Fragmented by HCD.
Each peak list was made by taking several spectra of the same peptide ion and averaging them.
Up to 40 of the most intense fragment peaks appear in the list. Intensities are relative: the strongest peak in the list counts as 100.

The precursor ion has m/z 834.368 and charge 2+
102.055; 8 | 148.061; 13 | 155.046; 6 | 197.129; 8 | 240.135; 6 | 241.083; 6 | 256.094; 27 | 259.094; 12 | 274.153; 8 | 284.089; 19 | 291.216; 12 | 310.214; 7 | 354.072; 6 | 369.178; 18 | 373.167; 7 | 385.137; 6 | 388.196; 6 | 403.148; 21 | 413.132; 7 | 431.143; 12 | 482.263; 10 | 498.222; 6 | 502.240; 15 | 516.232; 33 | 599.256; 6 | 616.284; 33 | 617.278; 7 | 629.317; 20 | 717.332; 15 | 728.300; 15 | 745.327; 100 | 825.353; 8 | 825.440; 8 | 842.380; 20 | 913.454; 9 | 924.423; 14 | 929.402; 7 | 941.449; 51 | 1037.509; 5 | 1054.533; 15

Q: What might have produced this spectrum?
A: [+144.1021]-ENNNEPVILS[+79.9663]GEE
ID confidence: high

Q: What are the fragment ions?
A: 148.061 -> y1 | 274.153 -> b1 | 388.196 -> b2 | 502.240 -> b3 | 616.284 -> b4 | 745.327 -> b5 | 842.380 -> b6 | 941.449 -> b7 | 1054.533 -> b8 | 259.094 -> y2-H2O | 403.148 -> y4-H3PO4 | 516.232 -> y5-H3PO4 | 629.317 -> y6-H3PO4 | 825.440 -> y8-H3PO4 | 599.256 -> b4-NH3 | 728.300 -> b5-NH3 | 924.423 -> b7-NH3 | 1037.509 -> b8-NH3 | 717.332 -> a5 | 913.454 -> a7 | 197.129 -> int. PV | 310.214 -> int. PVI | 354.072 -> int. S[+79.9663]GE | 102.055 -> immonium E | 617.278 -> b4 13C